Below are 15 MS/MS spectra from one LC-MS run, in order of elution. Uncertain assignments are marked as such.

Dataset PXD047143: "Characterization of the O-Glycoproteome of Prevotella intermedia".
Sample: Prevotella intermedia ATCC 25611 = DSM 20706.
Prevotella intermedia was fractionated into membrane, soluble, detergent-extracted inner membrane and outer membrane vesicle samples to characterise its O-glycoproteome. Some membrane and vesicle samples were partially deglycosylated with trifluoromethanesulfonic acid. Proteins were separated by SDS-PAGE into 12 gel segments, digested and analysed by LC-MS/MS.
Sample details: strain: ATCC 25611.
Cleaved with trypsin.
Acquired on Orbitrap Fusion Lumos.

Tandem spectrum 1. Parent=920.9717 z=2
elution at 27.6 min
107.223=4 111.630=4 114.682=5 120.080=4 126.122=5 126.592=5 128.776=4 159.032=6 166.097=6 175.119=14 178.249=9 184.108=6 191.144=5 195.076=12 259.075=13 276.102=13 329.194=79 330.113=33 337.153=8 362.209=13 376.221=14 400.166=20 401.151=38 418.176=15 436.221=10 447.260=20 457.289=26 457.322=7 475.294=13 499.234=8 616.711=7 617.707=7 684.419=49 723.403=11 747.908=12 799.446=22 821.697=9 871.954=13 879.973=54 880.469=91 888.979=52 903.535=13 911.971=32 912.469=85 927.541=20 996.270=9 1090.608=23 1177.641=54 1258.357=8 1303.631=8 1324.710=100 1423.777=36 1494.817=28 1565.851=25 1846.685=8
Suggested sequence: QM(ox)AAVFSYKDNIKPGR - 99%
Elemental formula: C81H129N23O24S
Matched intensity: 67%
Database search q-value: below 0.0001
Measured neutral mass: 1839.929 Da
What each peak is: 1324.710 y11, 912.469 parent-NH3++, 329.194 y3, 1177.641 y10, 888.979 parent-CH4SO++, 684.419 y6, 401.151 b4-NH3, 1423.777 y12, 330.113 b3-NH3, 911.971 parent-H2O++, 1494.817 y13, 457.289 y4, 1565.851 y14, 1090.608 y9, 799.446 y7, 400.166 b4-H2O, 927.541 y8, 418.176 b4, 175.119 y1, 259.075 b2-NH3, 276.102 b2, 747.908 y13++, 499.234 b5-H2O, 120.080 Imm-F

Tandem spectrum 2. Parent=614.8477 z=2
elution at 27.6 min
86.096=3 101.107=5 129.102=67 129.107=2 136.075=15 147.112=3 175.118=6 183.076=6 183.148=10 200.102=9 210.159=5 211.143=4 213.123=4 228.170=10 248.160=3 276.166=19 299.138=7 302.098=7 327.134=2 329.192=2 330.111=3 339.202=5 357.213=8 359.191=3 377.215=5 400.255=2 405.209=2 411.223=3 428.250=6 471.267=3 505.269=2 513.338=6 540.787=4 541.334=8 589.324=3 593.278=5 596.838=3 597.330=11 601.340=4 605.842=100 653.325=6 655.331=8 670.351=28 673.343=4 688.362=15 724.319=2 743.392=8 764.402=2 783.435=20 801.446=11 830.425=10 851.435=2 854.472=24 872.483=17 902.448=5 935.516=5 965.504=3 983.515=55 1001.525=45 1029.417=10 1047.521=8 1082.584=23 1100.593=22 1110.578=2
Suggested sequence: no peptide assigned
Measured neutral mass: 1227.681 Da

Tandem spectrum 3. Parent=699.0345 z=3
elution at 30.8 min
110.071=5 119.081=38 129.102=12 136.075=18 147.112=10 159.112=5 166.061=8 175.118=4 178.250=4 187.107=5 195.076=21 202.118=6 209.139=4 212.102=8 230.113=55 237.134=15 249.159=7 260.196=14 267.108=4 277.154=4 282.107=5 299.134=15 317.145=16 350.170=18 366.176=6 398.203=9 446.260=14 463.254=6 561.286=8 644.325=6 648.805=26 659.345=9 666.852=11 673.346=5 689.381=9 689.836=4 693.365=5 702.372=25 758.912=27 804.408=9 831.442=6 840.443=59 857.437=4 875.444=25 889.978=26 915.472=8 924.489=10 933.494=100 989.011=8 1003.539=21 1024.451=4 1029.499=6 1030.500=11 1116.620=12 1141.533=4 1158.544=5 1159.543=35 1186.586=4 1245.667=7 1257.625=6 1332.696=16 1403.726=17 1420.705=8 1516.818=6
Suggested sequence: TQSVYLASEIKADKDGEIK - 99%
Elemental formula: C91H151N23O33
Matched intensity: 71%
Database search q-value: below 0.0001
Measured neutral mass: 2094.082 Da
What each peak is: 933.494 y17++, 840.443 y15++, 230.113 b2, 758.912 y14++, 889.978 y16++, 702.372 y13++, 875.444 y8, 1003.539 y9, 350.170 internal SVY, 136.075 Imm-Y, 1403.726 y13, 317.145 b3, 1332.696 y12, 299.134 b3-H2O, 260.196 y2, 446.260 y4, 129.102 y1-H2O, 1116.620 y10, 666.852 y12++, 147.112 y1, 924.489 y17-H2O++, 398.203 b4-H2O, 689.381 y6, 804.408 y7, 989.011 y18-NH3++, 212.102 b2-H2O, 561.286 y5, 1245.667 y11, 249.159 internal YL-CO, 202.118 a2, 831.442 y15-H2O++, 463.254 internal SVYL, 1516.818 y14, 693.365 parent-NH3+++, 159.112 internal SV-CO, 187.107 internal SV, 277.154 internal YL, 857.437 y8-H2O

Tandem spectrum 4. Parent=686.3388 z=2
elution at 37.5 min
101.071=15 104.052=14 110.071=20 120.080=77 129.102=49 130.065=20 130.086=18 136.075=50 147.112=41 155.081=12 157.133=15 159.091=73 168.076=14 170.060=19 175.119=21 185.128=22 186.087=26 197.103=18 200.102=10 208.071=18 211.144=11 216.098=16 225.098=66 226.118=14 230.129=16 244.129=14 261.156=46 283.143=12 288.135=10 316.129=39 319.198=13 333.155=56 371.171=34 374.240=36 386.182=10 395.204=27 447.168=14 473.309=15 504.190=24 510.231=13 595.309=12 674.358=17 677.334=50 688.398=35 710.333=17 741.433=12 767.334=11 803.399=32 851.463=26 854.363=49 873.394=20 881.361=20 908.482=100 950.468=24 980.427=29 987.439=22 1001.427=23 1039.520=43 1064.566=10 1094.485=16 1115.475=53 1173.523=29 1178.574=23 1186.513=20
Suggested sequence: QGFMGYSQVINK - 99%
Elemental formula: C61H94N16O18S
Matched intensity: 50%
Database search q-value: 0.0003
Measured neutral mass: 1370.663 Da
What each peak is: 908.482 y8, 120.080 Imm-F, 333.155 b3, 136.075 Imm-Y, 677.334 parent-H2O++, 129.102 y1-H2O, 261.156 y2, 1039.520 y9, 147.112 y1, 316.129 b3-NH3, 374.240 y3, 688.398 y6, 980.427 b9-H2O, 851.463 y7, 186.087 b2, 504.190 b5-NH3, 881.361 b8-H2O, 130.086 y1-NH3, 216.098 internal SQ, 101.071 a1, 473.309 y4, 244.129 y2-NH3, 447.168 b4-NH3, 168.076 b2-H2O, 104.052 Imm-M
Looks chimeric with: QAWNYDFETAK/2 at m/z 686.81, with 200.102 b2, 319.198 y3, 386.182 b3, 595.309 y5, 710.333 y6, 873.394 y7, 987.439 y8, 1173.523 y9

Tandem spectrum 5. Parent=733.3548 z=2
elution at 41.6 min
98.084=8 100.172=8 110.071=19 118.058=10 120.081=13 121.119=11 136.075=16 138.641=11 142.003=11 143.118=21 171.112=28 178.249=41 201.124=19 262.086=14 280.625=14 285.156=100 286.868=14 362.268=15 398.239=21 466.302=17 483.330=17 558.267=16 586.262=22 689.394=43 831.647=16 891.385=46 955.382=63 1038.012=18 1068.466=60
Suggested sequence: GINLLTNAMDEM(ox)K - 45%; else GINLLTNAM(ox)DEMK - 45%
Measured neutral mass: 1464.695 Da
What each peak is, assuming the first: 285.156 b3, 955.382 y8, 1068.466 y9, 891.385 y8-CH4SO, 171.112 b2, 143.118 a2, 398.239 b4

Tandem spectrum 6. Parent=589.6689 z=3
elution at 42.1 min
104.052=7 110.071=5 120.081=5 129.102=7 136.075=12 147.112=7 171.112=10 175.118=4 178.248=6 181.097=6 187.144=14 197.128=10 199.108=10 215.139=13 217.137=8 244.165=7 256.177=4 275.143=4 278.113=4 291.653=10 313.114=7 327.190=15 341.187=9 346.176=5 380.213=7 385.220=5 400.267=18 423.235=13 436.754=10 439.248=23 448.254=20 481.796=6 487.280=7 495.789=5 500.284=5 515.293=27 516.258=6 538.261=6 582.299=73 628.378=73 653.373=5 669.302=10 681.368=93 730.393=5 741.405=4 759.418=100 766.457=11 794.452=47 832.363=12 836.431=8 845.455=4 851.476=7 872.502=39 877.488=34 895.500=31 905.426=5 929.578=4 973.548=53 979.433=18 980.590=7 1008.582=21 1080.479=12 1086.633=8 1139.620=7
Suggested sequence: VRPNDVITLMLDRPK - 99%
Elemental formula: C77H135N23O22S
Matched intensity: 80%
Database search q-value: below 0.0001
Measured neutral mass: 1765.985 Da
What each peak is: 759.418 y6, 681.368 b6, 582.299 b5, 628.378 y5, 973.548 y8, 794.452 b7, 872.502 y7, 877.488 b8-H2O, 895.500 b8, 515.293 y4, 439.248 b8-H2O++, 1008.582 b9, 448.254 b8++, 400.267 y3, 187.144 internal IT-CO, 215.139 internal IT, 766.457 a7, 291.653 b5++, 436.754 y7++, 197.128 internal IT-H2O, 341.187 b6++, 1086.633 y9, 380.213 y6++, 244.165 y2, 147.112 y1, 980.590 a9, 487.280 y8++, 129.102 y1-H2O, 1139.620 b10, 104.052 Imm-M, 516.258 internal MLDR, 495.789 b9-H2O++, 653.373 a6, 120.081 b2-NH3++, 385.220 internal LDR, 741.405 y6-H2O, 256.177 b2

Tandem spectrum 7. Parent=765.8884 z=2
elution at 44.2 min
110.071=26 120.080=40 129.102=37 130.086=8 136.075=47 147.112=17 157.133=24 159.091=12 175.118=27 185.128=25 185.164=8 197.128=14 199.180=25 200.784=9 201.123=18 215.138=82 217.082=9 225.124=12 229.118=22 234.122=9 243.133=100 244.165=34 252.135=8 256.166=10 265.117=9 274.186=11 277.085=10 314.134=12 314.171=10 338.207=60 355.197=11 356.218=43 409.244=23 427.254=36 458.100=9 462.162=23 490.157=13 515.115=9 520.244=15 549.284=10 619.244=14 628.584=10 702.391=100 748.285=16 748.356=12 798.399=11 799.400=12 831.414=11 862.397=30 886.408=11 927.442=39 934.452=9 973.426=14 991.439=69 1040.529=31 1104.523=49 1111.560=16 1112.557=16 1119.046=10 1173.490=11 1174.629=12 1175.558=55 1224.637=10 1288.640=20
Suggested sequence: ELLAIENDLM(ox)EPK - 99%
Elemental formula: C66H111N15O24S
Matched intensity: 64%
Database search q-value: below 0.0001
Measured neutral mass: 1529.762 Da
What each peak is: 243.133 b2, 215.138 a2, 991.439 y8, 338.207 b3-H2O, 1175.558 y10, 1104.523 y9, 356.218 b3, 927.442 y8-CH4SO, 129.102 y1-H2O, 427.254 b4, 244.165 y2, 1040.529 y9-CH4SO, 862.397 y7, 185.128 internal LA, 157.133 internal LA-CO, 409.244 b4-H2O, 229.118 internal DL, 1288.640 y11, 201.123 internal DL-CO, 147.112 y1, 1112.557 y10-CH4SO isotope, 1111.560 y10-CH4SO, 520.244 y4, 973.426 y8-H2O, 225.124 b2-H2O, 748.356 y6, 799.400 y7-CH4SO isotope, 798.399 y7-CH4SO, 355.197 y3-H2O, 1224.637 y11-CH4SO, 314.171 internal AIE, 277.085 internal M(ox)E, 130.086 y1-NH3

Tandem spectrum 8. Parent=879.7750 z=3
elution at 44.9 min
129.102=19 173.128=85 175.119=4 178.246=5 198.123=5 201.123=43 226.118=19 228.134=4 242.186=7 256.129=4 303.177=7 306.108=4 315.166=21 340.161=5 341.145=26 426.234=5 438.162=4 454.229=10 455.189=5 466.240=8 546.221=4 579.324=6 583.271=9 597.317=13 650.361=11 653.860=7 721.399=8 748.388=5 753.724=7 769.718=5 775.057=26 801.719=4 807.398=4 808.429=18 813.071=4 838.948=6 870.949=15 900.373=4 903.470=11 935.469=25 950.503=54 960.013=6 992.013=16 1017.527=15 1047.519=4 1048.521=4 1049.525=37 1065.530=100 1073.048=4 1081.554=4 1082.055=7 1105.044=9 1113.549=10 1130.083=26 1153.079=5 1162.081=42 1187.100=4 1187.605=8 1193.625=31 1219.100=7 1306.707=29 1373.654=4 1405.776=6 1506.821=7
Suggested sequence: SINPQDIESM(ox)TVLKDAASAALYGAR - 99%
Elemental formula: C112H185N31O40S
Matched intensity: 91%
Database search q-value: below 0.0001
Measured neutral mass: 2636.303 Da
What each peak is: 1065.530 y11, 173.128 a2, 950.503 y10, 201.123 b2, 1162.081 y22++, 1049.525 y20++, 1193.625 y12, 1306.707 y13, 341.145 internal PQD, 775.057 y22+++, 1130.083 y22-CH4SO++, 935.469 y18++, 315.166 b3, 226.118 internal PQ, 808.429 y8, 992.013 y19++, 870.949 y17++, 1017.527 y20-CH4SO++, 597.317 y12++, 650.361 y6, 903.470 y18-CH4SO++, 1113.549 y21++, 454.229 internal PQDI, 583.271 internal PQDIE, 1105.044 y21-NH3++, 466.240 y4, 1187.605 y23-CH4SO++ isotope, 721.399 y7, 1082.055 y21-CH4SO++ isotope, 1219.100 y23++, 653.860 y13++, 303.177 y3, 1506.821 y15, 242.186 internal LK, 960.013 y19-CH4SO++, 1405.776 y14, 838.948 y17-CH4SO++, 579.324 y5, 198.123 internal PQ-CO, 340.161 internal NPQ, 455.189 internal NPQD, 1153.079 y22-H2O++, 1187.100 y23-CH4SO++, 813.071 y23+++, 1048.521 y11-H2O isotope, 1047.519 y11-H2O, 175.119 y1, 1081.554 y21-CH4SO++, 228.134 internal IN

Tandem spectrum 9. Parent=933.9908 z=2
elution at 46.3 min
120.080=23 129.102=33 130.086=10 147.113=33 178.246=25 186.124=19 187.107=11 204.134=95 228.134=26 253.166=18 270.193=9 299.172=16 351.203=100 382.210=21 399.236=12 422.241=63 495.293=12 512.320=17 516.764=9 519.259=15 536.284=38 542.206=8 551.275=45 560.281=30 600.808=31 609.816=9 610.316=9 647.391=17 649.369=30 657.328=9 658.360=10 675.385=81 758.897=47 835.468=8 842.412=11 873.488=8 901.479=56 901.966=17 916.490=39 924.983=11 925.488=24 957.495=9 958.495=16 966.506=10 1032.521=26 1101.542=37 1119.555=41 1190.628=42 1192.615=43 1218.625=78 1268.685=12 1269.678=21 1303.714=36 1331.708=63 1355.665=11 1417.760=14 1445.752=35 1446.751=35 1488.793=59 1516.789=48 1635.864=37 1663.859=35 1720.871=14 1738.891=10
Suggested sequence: LREIYPEMSVLNAFGK - 99%
Elemental formula: C85H135N21O24S
Matched intensity: 91%
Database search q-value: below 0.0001
Measured neutral mass: 1865.967 Da
What each peak is: 351.203 y3, 204.134 y2, 675.385 b5, 1218.625 b10, 1331.708 b11, 422.241 y4, 1488.793 a13, 901.479 b7, 1516.789 b13, 758.897 b13++, 551.275 b9-H2O++, 1192.615 y11, 1190.628 a10, 1119.555 b9, 536.284 y5, 1635.864 a14, 1101.542 b9-H2O, 1303.714 a11, 1446.751 b12 isotope, 1445.752 b12, 1663.859 b14, 147.113 y1, 129.102 y1-H2O, 600.808 b10-H2O++, 649.369 y6, 560.281 b9++, 228.134 internal LN, 1032.521 b8, 925.488 parent-NH3++, 120.080 Imm-F, 382.210 b3-NH3, 186.124 y2-H2O, 253.166 b2-NH3, 647.391 a5, 512.320 b4, 299.172 internal LNA, 519.259 y5-NH3, 1720.871 b15, 1417.760 a12, 399.236 b3, 495.293 b4-NH3, 1355.665 y12, 924.983 parent-H2O++, 187.107 y2-NH3, 658.360 b5-NH3, 130.086 y1-NH3, 966.506 y9, 610.316 b10++ isotope, 516.764 b8++, 609.816 b10++, 270.193 b2, 657.328 internal PEMSVL, 873.488 a7, 835.468 y8

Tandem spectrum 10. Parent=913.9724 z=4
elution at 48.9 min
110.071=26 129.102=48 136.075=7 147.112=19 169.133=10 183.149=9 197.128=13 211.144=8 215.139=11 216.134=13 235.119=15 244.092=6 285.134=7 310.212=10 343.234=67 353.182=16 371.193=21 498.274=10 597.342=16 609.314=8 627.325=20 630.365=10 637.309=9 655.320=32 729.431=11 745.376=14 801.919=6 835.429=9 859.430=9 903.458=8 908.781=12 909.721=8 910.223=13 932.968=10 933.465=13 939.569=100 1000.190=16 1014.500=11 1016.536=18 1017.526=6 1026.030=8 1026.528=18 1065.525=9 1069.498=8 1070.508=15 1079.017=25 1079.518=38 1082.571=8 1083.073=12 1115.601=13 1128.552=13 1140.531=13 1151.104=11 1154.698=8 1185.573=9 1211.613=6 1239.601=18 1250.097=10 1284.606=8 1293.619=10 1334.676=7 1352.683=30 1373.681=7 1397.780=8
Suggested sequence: EIQFHPTTDAVLHIDFYEVNESKPIVMGVPVK - 99%
Elemental formula: C168H258N40O49S
Matched intensity: 90%
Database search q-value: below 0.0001
Measured neutral mass: 3651.860 Da
What each peak is: 939.569 y9, 343.234 y3, 129.102 y1-H2O, 1079.518 b18++ isotope, 655.320 b5, 1352.683 b12, 110.071 Imm-H, 1079.017 b18++, 371.193 b3, 627.325 a5, 147.112 y1, 1239.601 b11, 1026.528 y18++ isotope, 353.182 b3-H2O, 597.342 internal PIVMGV, 1000.190 y27+++, 1070.508 b18-NH3++, 235.119 internal HP, 745.376 b13++, 1140.531 b10, 933.465 b16++ isotope, 197.128 internal VP, 216.134 internal SK, 1128.552 b19++, 1083.073 y19++ isotope, 1014.500 b17++, 729.431 y7, 215.139 a2, 1151.104 y20++, 310.212 internal PIV, 169.133 internal VP-CO, 1293.619 b22++, 498.274 internal PIVMG, 630.365 y6, 932.968 b16++, 1250.097 b21++, 859.430 b15++, 183.149 internal PI-CO, 637.309 b5-H2O, 1185.573 b20++, 1154.698 y11, 1082.571 y19++, 1026.030 y18++, 1397.780 y13, 211.144 internal PI, 909.721 parent-NH3++++, 1069.498 b9, 1284.606 b22-H2O++, 285.134 internal FH, 136.075 Imm-Y, 1334.676 b12-H2O, 1211.613 a11, 244.092 internal NE, 801.919 b14++

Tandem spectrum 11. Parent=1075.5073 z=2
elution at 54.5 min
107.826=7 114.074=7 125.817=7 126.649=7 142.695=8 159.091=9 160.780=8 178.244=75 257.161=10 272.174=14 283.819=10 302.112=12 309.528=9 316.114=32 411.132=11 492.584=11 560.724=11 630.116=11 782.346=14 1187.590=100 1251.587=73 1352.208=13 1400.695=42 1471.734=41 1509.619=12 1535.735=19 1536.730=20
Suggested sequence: AEDWIAGGVPITM(ox)MMNIER - 25%; else AEDWIAGGVPITMM(ox)MNIER - 20%; else AEDWIAGGVPITMMM(ox)NIER - 15%
Measured neutral mass: 2149.000 Da
What each peak is, assuming the first: 1187.590 y10-CH4SO, 1251.587 y10, 1400.695 y13-CH4SO, 1471.734 y14-CH4SO, 316.114 b3, 1536.730 y14 isotope, 1535.735 y14, 782.346 b8-H2O, 159.091 Imm-W

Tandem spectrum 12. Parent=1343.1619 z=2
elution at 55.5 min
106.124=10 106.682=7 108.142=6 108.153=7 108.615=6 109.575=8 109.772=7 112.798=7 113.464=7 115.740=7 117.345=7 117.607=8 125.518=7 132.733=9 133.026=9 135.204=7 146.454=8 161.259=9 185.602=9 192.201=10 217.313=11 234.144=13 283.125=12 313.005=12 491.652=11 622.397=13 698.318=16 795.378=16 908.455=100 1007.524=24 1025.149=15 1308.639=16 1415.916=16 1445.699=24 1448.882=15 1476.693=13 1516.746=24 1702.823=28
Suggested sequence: GTIENAANLVWAHDSVVPLADMFSK - 90%
Elemental formula: C120H185N31O37S
Matched intensity: 46%
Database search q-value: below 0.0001
Measured neutral mass: 2684.309 Da
What each peak is: 908.455 y8, 1702.823 y15, 1445.699 y13, 1007.524 y9, 1516.746 y14, 698.318 y6, 1308.639 y12, 234.144 y2

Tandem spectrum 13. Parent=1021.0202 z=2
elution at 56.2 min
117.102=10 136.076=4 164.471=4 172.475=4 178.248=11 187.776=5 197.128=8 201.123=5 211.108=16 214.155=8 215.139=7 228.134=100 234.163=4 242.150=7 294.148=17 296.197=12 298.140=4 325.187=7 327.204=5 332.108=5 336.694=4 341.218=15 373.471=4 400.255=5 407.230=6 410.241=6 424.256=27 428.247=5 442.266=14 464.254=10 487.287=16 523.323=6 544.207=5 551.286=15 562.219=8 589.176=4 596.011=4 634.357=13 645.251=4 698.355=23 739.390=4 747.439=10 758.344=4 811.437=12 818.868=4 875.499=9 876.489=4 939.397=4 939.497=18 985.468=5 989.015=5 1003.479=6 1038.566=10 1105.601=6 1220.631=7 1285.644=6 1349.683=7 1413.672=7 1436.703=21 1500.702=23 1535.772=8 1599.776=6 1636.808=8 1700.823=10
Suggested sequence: VQITVSEDMVQLFSGIM(ox)K - 99%
Elemental formula: C89H149N21O29S2
Matched intensity: 77%
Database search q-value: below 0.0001
Measured neutral mass: 2040.026 Da
What each peak is: 228.134 b2, 424.256 b4-H2O, 1500.702 y13, 698.355 y6, 1436.703 y13-CH4SO, 939.497 y8, 294.148 y2, 211.108 b2-NH3, 487.287 y5-CH4SO, 341.218 b3, 551.286 y5, 442.266 b4, 634.357 y6-CH4SO, 811.437 y7, 464.254 y4, 1700.823 y15, 1038.566 y9, 747.439 y7-CH4SO, 875.499 y8-CH4SO, 214.155 internal QI-CO, 1535.772 y14-CH4SO, 197.128 internal IT-H2O, 215.139 internal IT, 242.150 internal QI, 1413.672 y12, 1220.631 y11-CH4SO, 1349.683 y12-CH4SO, 523.323 b5-H2O, 1003.479 b9, 407.230 y3, 1105.601 y10-CH4SO, 1599.776 y14, 985.468 b9-H2O, 989.015 parent-CH4SO++, 400.255 y4-CH4SO, 332.108 internal SED, 201.123 internal TV

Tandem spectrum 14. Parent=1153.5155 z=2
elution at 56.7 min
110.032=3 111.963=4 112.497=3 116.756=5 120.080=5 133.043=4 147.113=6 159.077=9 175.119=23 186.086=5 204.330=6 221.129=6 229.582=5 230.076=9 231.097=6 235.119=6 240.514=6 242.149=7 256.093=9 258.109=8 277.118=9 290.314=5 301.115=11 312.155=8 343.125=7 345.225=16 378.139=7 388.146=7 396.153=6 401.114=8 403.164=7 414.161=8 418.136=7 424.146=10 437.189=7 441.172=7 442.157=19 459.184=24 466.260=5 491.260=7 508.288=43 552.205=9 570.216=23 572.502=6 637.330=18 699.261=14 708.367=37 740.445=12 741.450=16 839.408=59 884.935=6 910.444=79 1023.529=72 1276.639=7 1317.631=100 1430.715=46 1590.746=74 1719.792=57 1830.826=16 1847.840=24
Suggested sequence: GTDNAQEC(cam)LYMLAMAEYGLR - 99%
Elemental formula: C97H152N26O33S3
Matched intensity: 80%
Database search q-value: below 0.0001
Measured neutral mass: 2305.016 Da
What each peak is: 1317.631 y11, 910.444 y8, 1590.746 y13, 1023.529 y9, 839.408 y7, 1719.792 y14, 1430.715 y12, 508.288 y4, 708.367 y6, 1847.840 y15, 459.184 b5, 570.216 b6-NH3, 175.119 y1, 442.157 b5-NH3, 637.330 y5, 1830.826 y15-NH3, 345.225 y3, 699.261 b7-NH3, 301.115 internal DNA, 230.076 internal DN, 159.077 b2, 256.093 b3-H2O, 258.109 internal QE, 441.172 b5-H2O, 403.164 internal EC(cam)L, 388.146 b4, 418.136 internal QEC(cam), 491.260 y4-NH3, 186.086 internal NA, 133.043 Imm-C(cam)

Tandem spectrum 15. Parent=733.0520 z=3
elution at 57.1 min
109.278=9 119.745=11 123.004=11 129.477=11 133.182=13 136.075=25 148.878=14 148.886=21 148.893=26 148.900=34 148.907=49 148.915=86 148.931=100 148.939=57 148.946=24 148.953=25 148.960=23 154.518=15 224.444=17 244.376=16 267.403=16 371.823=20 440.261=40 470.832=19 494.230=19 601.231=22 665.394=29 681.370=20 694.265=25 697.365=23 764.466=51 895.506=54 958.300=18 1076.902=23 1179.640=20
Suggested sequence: LGDHIAPDNAANLMVYLLTR - 60%
Measured neutral mass: 2196.134 Da
What each peak is: 895.506 y7, 764.466 y6, 665.394 y5, 136.075 Imm-Y, 681.370 y12-NH3++, 494.230 b10-NH3++